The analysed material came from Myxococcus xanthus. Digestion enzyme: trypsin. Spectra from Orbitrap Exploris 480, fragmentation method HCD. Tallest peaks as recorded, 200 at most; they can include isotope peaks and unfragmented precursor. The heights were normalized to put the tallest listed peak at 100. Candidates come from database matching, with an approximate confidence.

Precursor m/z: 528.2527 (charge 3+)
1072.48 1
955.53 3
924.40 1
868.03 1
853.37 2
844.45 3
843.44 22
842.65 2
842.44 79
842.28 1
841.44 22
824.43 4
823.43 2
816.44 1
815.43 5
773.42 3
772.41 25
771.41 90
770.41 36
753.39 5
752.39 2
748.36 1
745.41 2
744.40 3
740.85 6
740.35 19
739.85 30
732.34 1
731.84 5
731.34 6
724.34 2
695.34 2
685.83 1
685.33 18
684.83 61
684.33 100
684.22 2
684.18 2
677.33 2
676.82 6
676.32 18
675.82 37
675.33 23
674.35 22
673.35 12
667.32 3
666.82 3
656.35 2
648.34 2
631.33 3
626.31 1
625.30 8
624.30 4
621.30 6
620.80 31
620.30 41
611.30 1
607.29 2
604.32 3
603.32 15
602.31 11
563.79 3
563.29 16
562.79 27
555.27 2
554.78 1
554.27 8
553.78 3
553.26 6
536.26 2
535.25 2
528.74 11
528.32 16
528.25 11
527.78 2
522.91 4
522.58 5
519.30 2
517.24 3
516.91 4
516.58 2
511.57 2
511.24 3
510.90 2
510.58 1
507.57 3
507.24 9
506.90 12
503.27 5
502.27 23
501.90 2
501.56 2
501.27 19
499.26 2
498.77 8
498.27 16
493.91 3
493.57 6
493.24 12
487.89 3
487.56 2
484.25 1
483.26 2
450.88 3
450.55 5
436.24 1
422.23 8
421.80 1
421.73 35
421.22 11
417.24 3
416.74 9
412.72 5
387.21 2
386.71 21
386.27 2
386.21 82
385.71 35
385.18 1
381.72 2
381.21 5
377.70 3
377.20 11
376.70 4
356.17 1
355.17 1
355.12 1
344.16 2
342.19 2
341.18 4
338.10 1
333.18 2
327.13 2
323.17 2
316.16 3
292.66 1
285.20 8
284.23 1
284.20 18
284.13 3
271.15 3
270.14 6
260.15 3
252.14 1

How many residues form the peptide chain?
Length: 13 residues.

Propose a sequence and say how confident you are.
SQQDEYALESTRR (99%)

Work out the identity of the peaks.
* 519.30 = y4
* 260.15 = y4++
* 648.34 = y5
* 381.21 = y6++
* 416.74 = y7++
* 498.27 = y8++
* 562.79 = y9++
* 620.30 = y10++
* 684.33 = y11++
* 748.36 = y12++
* 344.16 = b3
* 502.27 = y4-NH3
* 744.40 = y6-NH3
* 815.43 = y7-NH3
* 553.78 = y9-H2O++
* 611.30 = y10-H2O++
* 675.33 = y11-H2O++
* 675.82 = y11-NH3++
* 739.85 = y12-NH3++
* 327.13 = b3-NH3
* 316.16 = a3
* 522.58 = p-NH3+++
* 381.72 = y6++ isotope
* 417.24 = y7++ isotope
* 498.77 = y8++ isotope
* 503.27 = y4-NH3 isotope
* 522.91 = p-NH3+++ isotope
* 563.29 = y9++ isotope
* 563.79 = y9++ 2nd isotope
* 620.80 = y10++ isotope
* 621.30 = y10++ 2nd isotope
* 676.32 = y11-NH3++ isotope
* 676.82 = y11-NH3++ 2nd isotope
* 684.83 = y11++ isotope
* 685.33 = y11++ 2nd isotope
* 685.83 = y11++ 3rd isotope
* 740.35 = y12-NH3++ isotope
* 740.85 = y12-NH3++ 2nd isotope
* 816.44 = y7-NH3 isotope
Likely co-fragmented peptide: VIAPATPADAK/2 at m/z 527.30, with b3 284.20, y3 333.18, y6 602.31, y7 673.35, y8 770.41, y9 841.44